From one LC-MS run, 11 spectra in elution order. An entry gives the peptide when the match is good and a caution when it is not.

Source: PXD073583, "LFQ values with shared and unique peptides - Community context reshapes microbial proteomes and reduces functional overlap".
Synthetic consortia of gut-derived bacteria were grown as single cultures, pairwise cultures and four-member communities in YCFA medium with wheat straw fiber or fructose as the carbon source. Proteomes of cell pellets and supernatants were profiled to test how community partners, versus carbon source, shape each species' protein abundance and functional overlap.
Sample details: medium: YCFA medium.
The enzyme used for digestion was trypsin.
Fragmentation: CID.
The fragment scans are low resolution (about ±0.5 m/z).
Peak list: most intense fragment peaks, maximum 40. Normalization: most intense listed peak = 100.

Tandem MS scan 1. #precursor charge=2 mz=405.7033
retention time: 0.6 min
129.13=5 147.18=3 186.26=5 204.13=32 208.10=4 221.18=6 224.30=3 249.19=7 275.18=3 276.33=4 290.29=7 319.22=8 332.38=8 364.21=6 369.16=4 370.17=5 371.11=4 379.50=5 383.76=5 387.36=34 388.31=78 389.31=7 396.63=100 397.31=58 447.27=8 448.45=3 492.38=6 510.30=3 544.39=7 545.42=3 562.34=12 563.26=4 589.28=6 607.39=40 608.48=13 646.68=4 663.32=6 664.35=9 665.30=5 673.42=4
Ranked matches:
1. FTDKN[+0.9840]GK: 0.99
Backbone bonds with an ion: 6 of 6
Precursor neutral mass: 809.392 Da
Annotated peaks: 129.13 -> y1-H2O+, 147.18 -> y1+, 186.26 -> y2-H2O+, 204.13 -> y2+, 221.18 -> a2+, 224.30 -> y4++, 249.19 -> b2+, 319.22 -> y3+, 332.38 -> y6++, 364.21 -> b3+, 396.63 -> prec-H2O++, 447.27 -> y4+, 448.45 -> y4+ iso1, 492.38 -> b4+, 544.39 -> y5-H2O+, 545.42 -> y5-H2O+ iso1, 562.34 -> y5+, 563.26 -> y5+ iso1, 589.28 -> b5-H2O+, 607.39 -> b5+, 608.48 -> b5+ iso1, 663.32 -> y6+, 664.35 -> b6+

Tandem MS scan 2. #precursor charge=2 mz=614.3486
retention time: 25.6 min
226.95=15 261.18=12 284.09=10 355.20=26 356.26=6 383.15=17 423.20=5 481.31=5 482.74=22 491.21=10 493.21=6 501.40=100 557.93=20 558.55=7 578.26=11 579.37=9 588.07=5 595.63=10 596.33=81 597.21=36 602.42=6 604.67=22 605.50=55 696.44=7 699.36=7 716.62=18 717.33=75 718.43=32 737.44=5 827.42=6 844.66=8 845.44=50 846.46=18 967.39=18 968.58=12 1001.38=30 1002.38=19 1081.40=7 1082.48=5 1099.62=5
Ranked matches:
1. LLGVKPQ[+0.9840]TEGGK: 0.98
Backbone bonds with an ion: 8 of 11
Precursor neutral mass: 1226.683 Da
Annotated peaks: 226.95 -> b2+, 261.18 -> y3+, 284.09 -> b3+, 355.20 -> a4+, 383.15 -> b4+, 423.20 -> y8++, 491.21 -> y5+, 493.21 -> b5-H2O+, 501.40 -> y10++, 557.93 -> y11++, 605.50 -> prec-H2O++, 699.36 -> y7-H2O+, 717.33 -> y7+, 718.43 -> y7+ iso1, 737.44 -> b7+, 827.42 -> y8-H2O+, 845.44 -> y8+, 846.46 -> y8+ iso1, 967.39 -> b9+, 968.58 -> b9+ iso1, 1001.38 -> y10+, 1002.38 -> y10+ iso1, 1081.40 -> b11+, 1082.48 -> b11+ iso1

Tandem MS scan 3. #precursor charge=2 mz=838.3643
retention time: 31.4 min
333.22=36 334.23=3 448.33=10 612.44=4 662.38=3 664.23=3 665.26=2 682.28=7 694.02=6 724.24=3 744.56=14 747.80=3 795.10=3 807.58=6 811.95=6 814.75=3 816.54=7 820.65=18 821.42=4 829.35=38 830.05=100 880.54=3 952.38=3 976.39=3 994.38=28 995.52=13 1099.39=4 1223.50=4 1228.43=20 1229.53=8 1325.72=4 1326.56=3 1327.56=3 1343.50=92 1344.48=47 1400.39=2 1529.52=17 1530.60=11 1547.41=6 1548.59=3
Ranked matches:
1. STTYNDNRFEDGEK: 0.99
Backbone bonds with an ion: 11 of 13
Precursor neutral mass: 1674.714 Da
Termini: one end was not made by the enzyme
Annotated peaks: 333.22 -> y3+, 448.33 -> y4+, 612.44 -> y10++, 664.23 -> b6-H2O+, 682.28 -> b6+, 694.02 -> y11++, 724.24 -> y6+, 744.56 -> y12++, 795.10 -> y13++, 829.35 -> prec-H2O++, 952.38 -> b8+, 976.39 -> y8-H2O+, 994.38 -> y8+, 995.52 -> y8+ iso1, 1099.39 -> b9+, 1223.50 -> y10+, 1228.43 -> b10+, 1229.53 -> b10+ iso1, 1343.50 -> b11+, 1344.48 -> b11+ iso1, 1400.39 -> b12+, 1529.52 -> b13+, 1530.60 -> b13+ iso1

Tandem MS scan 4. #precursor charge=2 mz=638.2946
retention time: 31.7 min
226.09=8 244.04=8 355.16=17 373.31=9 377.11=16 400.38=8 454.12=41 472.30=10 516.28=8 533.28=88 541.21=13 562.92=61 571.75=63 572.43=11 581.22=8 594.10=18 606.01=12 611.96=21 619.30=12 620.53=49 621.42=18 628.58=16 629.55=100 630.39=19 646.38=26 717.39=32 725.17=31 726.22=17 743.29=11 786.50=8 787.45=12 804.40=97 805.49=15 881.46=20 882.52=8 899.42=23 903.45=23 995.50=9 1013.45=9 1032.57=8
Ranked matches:
1. ENEVSALRNED: 0.99
Backbone bonds with an ion: 9 of 10
Precursor neutral mass: 1274.575 Da
Termini: one end was not made by the enzyme
Annotated peaks: 226.09 -> b2-H2O+, 244.04 -> b2+, 355.16 -> b3-H2O+, 377.11 -> y3+, 454.12 -> b4-H2O+, 472.30 -> b4+, 516.28 -> y4-NH3+, 533.28 -> y4+, 541.21 -> b5-H2O+, 571.75 -> b10++, 629.55 -> prec-H2O++, 646.38 -> y5+, 717.39 -> y6+, 743.29 -> b7+, 787.45 -> y7-NH3+, 804.40 -> y7+, 805.49 -> y7+ iso1, 881.46 -> b8-H2O+, 882.52 -> b8-H2O+ iso1, 899.42 -> b8+, 903.45 -> y8+, 995.50 -> b9-H2O+, 1013.45 -> b9+, 1032.57 -> y9+

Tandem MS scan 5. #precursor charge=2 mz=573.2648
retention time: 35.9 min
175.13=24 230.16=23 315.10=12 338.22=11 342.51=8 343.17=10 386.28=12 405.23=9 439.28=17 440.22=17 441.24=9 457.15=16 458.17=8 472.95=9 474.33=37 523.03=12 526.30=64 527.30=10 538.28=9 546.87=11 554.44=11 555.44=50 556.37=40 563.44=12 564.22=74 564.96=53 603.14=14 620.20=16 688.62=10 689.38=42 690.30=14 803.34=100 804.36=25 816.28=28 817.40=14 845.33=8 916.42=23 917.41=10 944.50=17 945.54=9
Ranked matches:
1. NN[+0.9840]INYSTYR: 0.65
2. N[+0.9840]NINYSTYR: 0.35
The peaks do not settle the modification site.
Precursor neutral mass: 1144.515 Da
Annotated peaks (best match): 175.13 -> y1+, 230.16 -> b2+, 315.10 -> a3+, 338.22 -> y2+, 343.17 -> b3+, 439.28 -> y3+, 440.22 -> b4-NH3+, 457.15 -> b4+, 526.30 -> y4+, 527.30 -> y4+ iso1, 564.22 -> prec-H2O++, 620.20 -> b5+, 689.38 -> y5+, 803.34 -> y6+, 804.36 -> y6+ iso1, 916.42 -> y7+, 917.41 -> y7+ iso1

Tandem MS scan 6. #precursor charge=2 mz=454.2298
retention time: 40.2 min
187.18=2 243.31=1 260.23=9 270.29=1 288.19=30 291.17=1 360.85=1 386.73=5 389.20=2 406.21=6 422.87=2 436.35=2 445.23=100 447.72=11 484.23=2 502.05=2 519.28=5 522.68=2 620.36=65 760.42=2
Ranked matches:
1. TWTLN[+0.9840]GSK: 0.98
Backbone bonds with an ion: 4 of 7
Precursor neutral mass: 906.445 Da
Annotated peaks: 260.23 -> a2+ or y5++, 288.19 -> b2+, 291.17 -> y3+, 406.21 -> y4+, 445.23 -> prec-H2O++, 484.23 -> b4-H2O+, 519.28 -> y5+, 620.36 -> y6+

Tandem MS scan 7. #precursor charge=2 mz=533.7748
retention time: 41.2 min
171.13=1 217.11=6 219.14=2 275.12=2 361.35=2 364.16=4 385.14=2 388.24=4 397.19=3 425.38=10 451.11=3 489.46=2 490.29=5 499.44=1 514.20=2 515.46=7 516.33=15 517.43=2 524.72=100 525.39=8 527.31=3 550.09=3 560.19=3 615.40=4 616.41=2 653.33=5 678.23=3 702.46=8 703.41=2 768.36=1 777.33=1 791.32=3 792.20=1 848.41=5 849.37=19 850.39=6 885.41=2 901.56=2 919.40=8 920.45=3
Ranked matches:
1. TDFSVQIQK at M+1: 0.75
2. TDFSVQ[+0.9840]IQK: 0.10
A deamidated peptide is hard to tell from a heavier isotope of the unmodified one.
Precursor neutral mass: 1065.535 Da (M+1 peak)
Annotated peaks (best match): 217.11 -> b2+, 275.12 -> y2+, 364.16 -> b3+, 388.24 -> y3+, 425.38 -> y7++, 451.11 -> b4+, 516.33 -> y4+, 517.43 -> y4+ iso1, 524.72 -> prec-H2O++, 550.09 -> b5+, 615.40 -> y5+, 616.41 -> y5+ iso1, 678.23 -> b6+, 702.46 -> y6+, 703.41 -> y6+ iso1, 791.32 -> b7+, 792.20 -> b7+ iso1, 849.37 -> y7+, 850.39 -> y7+ iso1, 901.56 -> b8-H2O+, 919.40 -> b8+, 920.45 -> b8+ iso1

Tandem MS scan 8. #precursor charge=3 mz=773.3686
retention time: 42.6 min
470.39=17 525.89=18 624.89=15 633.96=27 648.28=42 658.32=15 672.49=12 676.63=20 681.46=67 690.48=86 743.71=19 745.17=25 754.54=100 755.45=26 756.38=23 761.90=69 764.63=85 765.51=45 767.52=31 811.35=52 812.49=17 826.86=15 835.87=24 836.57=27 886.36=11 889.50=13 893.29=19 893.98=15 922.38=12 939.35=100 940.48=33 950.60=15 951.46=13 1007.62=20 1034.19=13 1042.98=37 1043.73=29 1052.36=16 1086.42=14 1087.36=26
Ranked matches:
1. LQAEHTN[+0.9840]GVVDTIQYDNNASK: 0.75
2. LQ[+0.9840]AEHTNGVVDTIQYDNNASK: 0.10
3. something else: 0.15
The peaks do not settle the modification site.
Precursor neutral mass: 2317.084 Da
Annotated peaks (best match): 470.39 -> y8++, 525.89 -> b10++, 624.89 -> b12-H2O++, 633.96 -> b12++, 648.28 -> y6+, 681.46 -> b13-H2O++, 690.48 -> b13++, 754.54 -> b14++, 767.52 -> prec-H2O+++, 811.35 -> y7+, 812.49 -> y7+ iso1, 826.86 -> b15-H2O++, 835.87 -> b15++, 893.29 -> b16++, 922.38 -> y8-NH3+, 939.35 -> y8+, 940.48 -> y8+ iso1, 950.60 -> b17++, 1007.62 -> b18++, 1034.19 -> b19-H2O++, 1042.98 -> b19++, 1052.36 -> y9+, 1086.42 -> b20++

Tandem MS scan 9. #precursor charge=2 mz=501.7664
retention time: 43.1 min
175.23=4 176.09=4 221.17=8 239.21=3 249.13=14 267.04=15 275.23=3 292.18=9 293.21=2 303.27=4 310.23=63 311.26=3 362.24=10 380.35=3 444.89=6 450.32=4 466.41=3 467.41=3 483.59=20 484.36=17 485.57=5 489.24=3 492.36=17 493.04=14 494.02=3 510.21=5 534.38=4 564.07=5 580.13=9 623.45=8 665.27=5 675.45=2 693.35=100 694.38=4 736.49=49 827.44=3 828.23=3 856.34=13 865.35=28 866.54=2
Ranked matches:
1. HEIIAEYK: 0.99
Backbone bonds with an ion: 7 of 7
Precursor neutral mass: 1001.518 Da
Termini: one end was not made by the enzyme
Annotated peaks: 239.21 -> a2+, 249.13 -> b2-H2O+, 267.04 -> b2+, 292.18 -> y2-H2O+, 310.23 -> y2+, 362.24 -> b3-H2O+, 510.21 -> y4+, 564.07 -> b5+, 623.45 -> y5+, 665.27 -> a6+, 693.35 -> b6+, 694.38 -> b6+ iso1, 736.49 -> y6+, 856.34 -> b7+, 865.35 -> y7+, 866.54 -> y7+ iso1

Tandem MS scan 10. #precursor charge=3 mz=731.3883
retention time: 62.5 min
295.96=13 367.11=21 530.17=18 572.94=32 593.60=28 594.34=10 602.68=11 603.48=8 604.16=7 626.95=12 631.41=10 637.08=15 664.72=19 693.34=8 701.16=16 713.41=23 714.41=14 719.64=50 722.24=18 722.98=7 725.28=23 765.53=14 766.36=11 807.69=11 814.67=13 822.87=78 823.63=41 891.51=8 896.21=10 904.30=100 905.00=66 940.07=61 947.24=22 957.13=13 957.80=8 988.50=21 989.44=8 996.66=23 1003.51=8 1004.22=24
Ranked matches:
1. EALAYN[+0.9840]EQQRPLFASLVNK: 0.65
2. EALAYNEQ[+0.9840]QRPLFASLVNK: 0.10
3. EALAYNEQQ[+0.9840]RPLFASLVNK: 0.10
4. something else: 0.15
The peaks do not settle the modification site.
Precursor neutral mass: 2191.143 Da
Annotated peaks (best match): 367.11 -> b4-H2O+, 530.17 -> b5-H2O+, 572.94 -> y10++, 602.68 -> b10++, 631.41 -> y6+, 637.08 -> y11++, 701.16 -> y12++, 765.53 -> y13++, 822.87 -> y14++, 891.51 -> y8+, 904.30 -> y15++, 940.07 -> y16++, 988.50 -> y9+, 989.44 -> y9+ iso1, 996.66 -> y17++

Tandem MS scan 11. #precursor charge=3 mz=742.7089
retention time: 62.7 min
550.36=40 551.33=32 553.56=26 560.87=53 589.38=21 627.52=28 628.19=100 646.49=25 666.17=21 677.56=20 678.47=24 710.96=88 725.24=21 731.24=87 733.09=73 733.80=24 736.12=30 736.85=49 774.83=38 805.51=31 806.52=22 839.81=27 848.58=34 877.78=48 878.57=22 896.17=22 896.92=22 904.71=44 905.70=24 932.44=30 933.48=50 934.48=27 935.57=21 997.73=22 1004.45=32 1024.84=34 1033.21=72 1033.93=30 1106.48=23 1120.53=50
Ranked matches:
1. LPSFFATGLNGEGISSSDLNAK at M+1: 0.35
2. something else: 0.65
Precursor neutral mass: 2225.105 Da (M+1 peak)
Annotated peaks: 553.56 -> b11++, 560.87 -> y11++, 589.38 -> y12++, 646.49 -> y13++ or b13++, 731.24 -> y15++, 1004.45 -> b20++, 1120.53 -> y11+